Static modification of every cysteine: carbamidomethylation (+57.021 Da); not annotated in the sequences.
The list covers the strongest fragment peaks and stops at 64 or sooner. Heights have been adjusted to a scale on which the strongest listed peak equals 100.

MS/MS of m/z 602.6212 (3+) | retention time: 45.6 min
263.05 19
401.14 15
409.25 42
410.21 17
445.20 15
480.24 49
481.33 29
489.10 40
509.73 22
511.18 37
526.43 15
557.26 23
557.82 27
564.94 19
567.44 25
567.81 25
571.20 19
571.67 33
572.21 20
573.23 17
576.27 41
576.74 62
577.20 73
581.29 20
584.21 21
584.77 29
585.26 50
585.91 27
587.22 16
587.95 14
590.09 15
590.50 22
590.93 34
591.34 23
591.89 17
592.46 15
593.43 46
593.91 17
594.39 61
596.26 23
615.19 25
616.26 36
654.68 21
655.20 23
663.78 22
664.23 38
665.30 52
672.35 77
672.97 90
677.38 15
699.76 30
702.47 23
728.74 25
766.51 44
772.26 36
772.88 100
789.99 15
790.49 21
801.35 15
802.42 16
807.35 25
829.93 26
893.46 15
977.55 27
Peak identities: y3 at 409.25, y4 at 480.24, y7 at 665.30, y11^2 at 572.21, y12^2 at 615.19, y13^2 at 672.35, y14^2 at 728.74, y15^2 at 772.26, y16^2 at 829.93, b2 at 263.05, b5 at 577.20, b6 at 664.23, b10^2 at 571.20, b14^2 at 699.76, b4-18 at 445.20, b11-18^2 at 590.93, b16-18^2 at 807.35
ID: FDSINSSKDFGGAAFSR - secure, 99%
Modifications: none
Molecular formula: C79H116N22O27
Monoisotopic mass: 1804.8380 Da
Error: +2.1 ppm
Matched intensity: 31%
Precursor neutral mass: 1804.842 Da

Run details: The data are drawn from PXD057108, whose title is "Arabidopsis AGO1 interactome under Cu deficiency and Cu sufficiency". Sample origin: Arabidopsis thaliana. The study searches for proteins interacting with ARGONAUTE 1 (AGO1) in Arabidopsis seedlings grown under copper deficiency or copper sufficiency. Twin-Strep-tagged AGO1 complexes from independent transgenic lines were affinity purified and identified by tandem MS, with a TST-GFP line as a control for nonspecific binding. Enzymatic digestion was performed using trypsin. Acquired on Orbitrap Fusion with CID. The fragment scans are low resolution (about ±0.5 m/z).